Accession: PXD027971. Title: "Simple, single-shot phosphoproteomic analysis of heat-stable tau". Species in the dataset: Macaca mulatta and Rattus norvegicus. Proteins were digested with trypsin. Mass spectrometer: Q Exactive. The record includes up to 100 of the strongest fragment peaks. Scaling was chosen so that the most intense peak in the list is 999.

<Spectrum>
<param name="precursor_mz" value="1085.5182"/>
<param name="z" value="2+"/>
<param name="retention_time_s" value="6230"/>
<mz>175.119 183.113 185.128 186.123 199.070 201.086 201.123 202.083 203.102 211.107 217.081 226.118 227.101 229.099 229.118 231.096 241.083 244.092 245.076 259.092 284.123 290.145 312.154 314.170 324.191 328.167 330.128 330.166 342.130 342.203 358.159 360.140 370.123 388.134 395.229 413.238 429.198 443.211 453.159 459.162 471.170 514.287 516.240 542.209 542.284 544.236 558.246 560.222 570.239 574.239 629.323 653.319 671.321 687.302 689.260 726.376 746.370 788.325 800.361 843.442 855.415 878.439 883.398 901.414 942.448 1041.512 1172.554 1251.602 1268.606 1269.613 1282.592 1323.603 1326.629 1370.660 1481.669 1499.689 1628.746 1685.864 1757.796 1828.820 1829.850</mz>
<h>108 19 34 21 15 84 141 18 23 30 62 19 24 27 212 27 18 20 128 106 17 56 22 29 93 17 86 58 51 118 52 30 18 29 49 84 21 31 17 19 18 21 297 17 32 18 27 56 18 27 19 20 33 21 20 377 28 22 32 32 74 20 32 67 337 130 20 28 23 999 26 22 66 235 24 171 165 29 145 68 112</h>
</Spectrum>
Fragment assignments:
| m/z | ion |
|---|---|
| 175.12 | y(1) +R |
| 290.15 | y(2) +N[+0.9840] |
| 516.24 | y(4) +PE |
| 629.32 | y(5) +L |
| 726.38 | y(6) +P |
| 855.42 | y(7) +E |
| 942.45 | y(8) +S |
| 1041.51 | y(9) +V |
| 1172.55 | y(10) +M |
| 1269.61 | y(11) +P |
| 1370.66 | y(12) +T |
| 1499.69 | y(13) +E |
| 1628.75 | y(14) +E |
| 1757.80 | y(15) +E |
| 1828.82 | y(16) +A |
| 229.12 | b(2) +EV |
| 342.20 | b(3) +I |
| 413.24 | b(4) +A |
| 542.28 | b(5) +E |
| 671.32 | b(6) +E |
| 800.36 | b(7) +E |
| 901.41 | b(8) +T |
| 1251.60 | y(11)-H2O |
| 211.11 | b(2)-H2O |
| 324.19 | b(3)-H2O |
| 395.23 | b(4)-H2O |
| 653.32 | b(6)-H2O |
| 883.40 | b(8)-H2O |
| 201.12 | a(2) |
| 514.29 | a(5) |
| 185.13 | internal-IA |
| 199.07 | internal-SE-H2O |
| 201.09 | internal-AE |
| 203.10 | internal-ET-CO |
| 217.08 | internal-SE |
| 227.10 | internal-EP |
| 229.10 | internal-PM |
| 231.10 | internal-ET |
| 241.08 | internal-EE-H2O |
| 245.08 | internal-EN[+0.9840] |
| 259.09 | internal-EE |
| 314.17 | internal-IAE |
| 328.17 | internal-PMV |
| 330.13 | internal-AEE |
| 342.13 | internal-PEN[+0.9840] |
| 360.14 | internal-EET |
| 370.12 | internal-EEE-H2O |
| 388.13 | internal-EEE |
| 443.21 | internal-IAEE |
Best match: EVIAEEETPMVSEPLPEN[+0.9840]R
Assignment confidence: 0.99
PTMs: deamidation on N18
Monoisotopic mass: 2169.0147 Da
Intensity explained: 84%
Backbone bonds with an ion: 16 of 18
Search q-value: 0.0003
Observed mass: 2169.022 Da
Order not shown by the fragments: E1-V2, P16-E17